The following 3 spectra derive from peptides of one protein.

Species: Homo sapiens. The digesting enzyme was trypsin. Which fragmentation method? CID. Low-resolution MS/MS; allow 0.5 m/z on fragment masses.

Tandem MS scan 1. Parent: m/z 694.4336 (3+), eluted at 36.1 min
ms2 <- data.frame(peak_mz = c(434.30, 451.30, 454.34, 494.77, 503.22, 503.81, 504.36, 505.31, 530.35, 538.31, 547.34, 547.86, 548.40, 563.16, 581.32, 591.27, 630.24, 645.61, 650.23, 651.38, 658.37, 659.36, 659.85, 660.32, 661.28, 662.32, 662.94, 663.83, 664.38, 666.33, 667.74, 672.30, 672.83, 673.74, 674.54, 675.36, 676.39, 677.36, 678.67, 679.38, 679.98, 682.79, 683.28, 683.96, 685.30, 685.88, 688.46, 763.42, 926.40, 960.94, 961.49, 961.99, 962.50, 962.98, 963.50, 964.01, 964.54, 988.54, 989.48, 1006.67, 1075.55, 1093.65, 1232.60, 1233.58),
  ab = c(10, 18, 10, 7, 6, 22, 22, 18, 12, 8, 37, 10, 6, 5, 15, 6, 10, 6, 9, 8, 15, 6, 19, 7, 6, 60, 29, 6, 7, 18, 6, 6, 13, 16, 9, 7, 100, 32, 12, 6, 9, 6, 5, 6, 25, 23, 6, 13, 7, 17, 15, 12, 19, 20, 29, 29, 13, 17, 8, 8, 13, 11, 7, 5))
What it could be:
- (+304.21)-K(+304.21)GLVSPQSPQK(+304.21) | 99%
Ion assignments:
- 434.30: y1-17
- 451.30: y1
- 454.34: b3(2+)
- 494.77: y6(2+)
- 503.81: b4(2+)
- 538.31: y7(2+) or b5-18(2+)
- 547.34: b5(2+)
- 658.37: y3-18
- 659.85: b7(2+)
- 672.83: y10(2+)
- 676.39: y3
- 677.36: y3 iso1
- 688.46: precursor-18(3+)
- 763.42: y4
- 988.54: y6
- 989.48: y6 iso1
- 1006.67: b4
- 1075.55: y7
- 1093.65: b5

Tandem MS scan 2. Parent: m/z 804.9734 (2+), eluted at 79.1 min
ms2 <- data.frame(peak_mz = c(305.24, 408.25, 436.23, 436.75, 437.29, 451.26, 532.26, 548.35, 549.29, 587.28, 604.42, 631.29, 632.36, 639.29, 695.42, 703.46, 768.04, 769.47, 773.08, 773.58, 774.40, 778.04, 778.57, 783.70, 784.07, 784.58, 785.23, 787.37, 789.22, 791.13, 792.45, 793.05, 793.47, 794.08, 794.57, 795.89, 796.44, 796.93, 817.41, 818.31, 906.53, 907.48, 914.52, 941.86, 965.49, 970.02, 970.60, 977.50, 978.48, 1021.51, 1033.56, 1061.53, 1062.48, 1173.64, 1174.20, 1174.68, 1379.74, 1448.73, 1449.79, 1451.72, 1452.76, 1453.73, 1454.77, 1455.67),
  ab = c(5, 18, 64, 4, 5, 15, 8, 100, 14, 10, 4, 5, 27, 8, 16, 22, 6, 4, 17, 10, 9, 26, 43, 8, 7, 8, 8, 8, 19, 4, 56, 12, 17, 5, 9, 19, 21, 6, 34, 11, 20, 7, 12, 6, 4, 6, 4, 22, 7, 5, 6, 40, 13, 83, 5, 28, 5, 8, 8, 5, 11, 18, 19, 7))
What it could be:
- (+304.21)-MPVANPFPK(+304.21) | 99%
Ion assignments:
- 408.25: a1
- 436.23: b1
- 451.26: y1
- 548.35: y2
- 549.29: y2 iso1
- 587.28: y8(2+)
- 604.42: a3
- 632.36: b3
- 695.42: y3
- 703.46: b4
- 792.45: y4
- 795.89: precursor-18(2+)
- 817.41: b5
- 818.31: b5 iso1
- 906.53: y5
- 907.48: y5 iso1
- 914.52: b6
- 977.50: y6
- 978.48: y6 iso1
- 1033.56: a7
- 1061.53: b7
- 1062.48: b7 iso1
- 1173.64: y8

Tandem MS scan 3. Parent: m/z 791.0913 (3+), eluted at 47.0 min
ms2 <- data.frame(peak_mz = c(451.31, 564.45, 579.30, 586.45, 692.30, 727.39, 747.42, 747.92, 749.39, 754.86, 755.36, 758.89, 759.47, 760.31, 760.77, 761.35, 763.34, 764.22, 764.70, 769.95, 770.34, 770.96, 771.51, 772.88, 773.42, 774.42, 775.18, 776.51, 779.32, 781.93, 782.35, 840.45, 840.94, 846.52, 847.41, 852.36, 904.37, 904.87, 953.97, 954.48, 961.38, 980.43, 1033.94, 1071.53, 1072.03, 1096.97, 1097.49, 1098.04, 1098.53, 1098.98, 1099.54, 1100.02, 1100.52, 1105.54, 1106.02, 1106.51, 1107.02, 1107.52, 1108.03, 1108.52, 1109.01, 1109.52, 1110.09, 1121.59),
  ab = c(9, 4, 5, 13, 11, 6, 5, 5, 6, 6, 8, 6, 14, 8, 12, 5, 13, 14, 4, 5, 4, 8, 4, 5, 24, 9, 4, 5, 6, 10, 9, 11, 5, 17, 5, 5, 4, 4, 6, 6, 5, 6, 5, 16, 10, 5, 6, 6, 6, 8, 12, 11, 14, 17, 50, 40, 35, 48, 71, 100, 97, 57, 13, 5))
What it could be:
- (+304.21)-C(+57.02)NIC(+57.02)GAQFNRPANLK(+304.21) | 99%
Ion assignments:
- 451.31: y1
- 564.45: y2
- 579.30: b2
- 692.30: b3
- 749.39: y4
- 760.77: y11(2+)
- 763.34: b10(2+)
- 840.45: y12(2+)
- 846.52: y5
- 852.36: b4
- 953.97: y14(2+)
- 980.43: b6
- 1108.52: b7

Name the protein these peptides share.
B-cell lymphoma 6 protein (BCL6, P41182).

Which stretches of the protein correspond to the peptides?
MPVANPFPK (218-226), KGLVSPQSPQK (326-336), CNICGAQFNRPANLK (576-590).

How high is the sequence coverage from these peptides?
They cover 5% of the protein, 35 of its 706 residues.